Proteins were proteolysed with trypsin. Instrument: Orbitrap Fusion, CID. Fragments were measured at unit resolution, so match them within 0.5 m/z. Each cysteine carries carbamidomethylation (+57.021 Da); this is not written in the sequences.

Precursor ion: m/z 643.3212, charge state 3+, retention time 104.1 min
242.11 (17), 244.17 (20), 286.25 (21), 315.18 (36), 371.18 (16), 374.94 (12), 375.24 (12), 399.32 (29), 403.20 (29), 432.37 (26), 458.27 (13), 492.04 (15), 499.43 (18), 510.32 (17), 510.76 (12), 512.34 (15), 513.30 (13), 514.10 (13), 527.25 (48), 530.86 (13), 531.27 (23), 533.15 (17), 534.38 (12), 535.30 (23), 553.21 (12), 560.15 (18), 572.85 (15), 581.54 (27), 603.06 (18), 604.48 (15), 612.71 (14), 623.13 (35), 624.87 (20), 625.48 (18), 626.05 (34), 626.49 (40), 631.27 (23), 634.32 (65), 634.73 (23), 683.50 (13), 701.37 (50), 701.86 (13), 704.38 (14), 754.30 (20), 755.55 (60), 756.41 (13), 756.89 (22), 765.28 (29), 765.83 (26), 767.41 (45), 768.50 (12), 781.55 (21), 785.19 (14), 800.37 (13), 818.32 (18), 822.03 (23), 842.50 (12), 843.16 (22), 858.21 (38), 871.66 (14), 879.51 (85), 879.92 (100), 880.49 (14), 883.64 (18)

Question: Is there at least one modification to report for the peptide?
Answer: Nope.

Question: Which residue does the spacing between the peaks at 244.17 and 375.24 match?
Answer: Delta = 131.07; match: methionine (M) (residue mass 131.04).

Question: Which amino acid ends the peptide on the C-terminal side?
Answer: Lysine (K)

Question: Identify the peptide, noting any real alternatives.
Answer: GIDIQGVEHVINYDMPK
Confidence in the match: 99%

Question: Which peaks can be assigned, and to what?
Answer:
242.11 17 ?
244.17 20 y2
286.25 21 b3
315.18 36 ?
371.18 16 ?
374.94 12 ?
375.24 12 y3
399.32 29 b4
403.20 29 ?
432.37 26 ?
458.27 13 ?
492.04 15 ?
499.43 18 ?
510.32 17 b5-NH3
510.76 12 ?
512.34 15 ?
513.30 13 ?
514.10 13 ?
527.25 48 b5
530.86 13 ?
531.27 23 ?
533.15 17 ?
534.38 12 ?
535.30 23 ?
553.21 12 ?
560.15 18 ?
572.85 15 ?
581.54 27 b11^2
603.06 18 ?
604.48 15 ?
612.71 14 ?
623.13 35 y10^2
624.87 20 ?
625.48 18 ?
626.05 34 ?
626.49 40 ?
631.27 23 ?
634.32 65 ?
634.73 23 ?
683.50 13 b7
701.37 50 y12^2
701.86 13 ?
704.38 14 ?
754.30 20 ?
755.55 60 ?
756.41 13 ?
756.89 22 ?
765.28 29 ?
765.83 26 ?
767.41 45 y6
768.50 12 y6 iso1
781.55 21 ?
785.19 14 ?
800.37 13 ?
818.32 18 ?
822.03 23 y14^2
842.50 12 ?
843.16 22 b15^2
858.21 38 ?
871.66 14 ?
879.51 85 ?
879.92 100 y15^2
880.49 14 ?
883.64 18 ?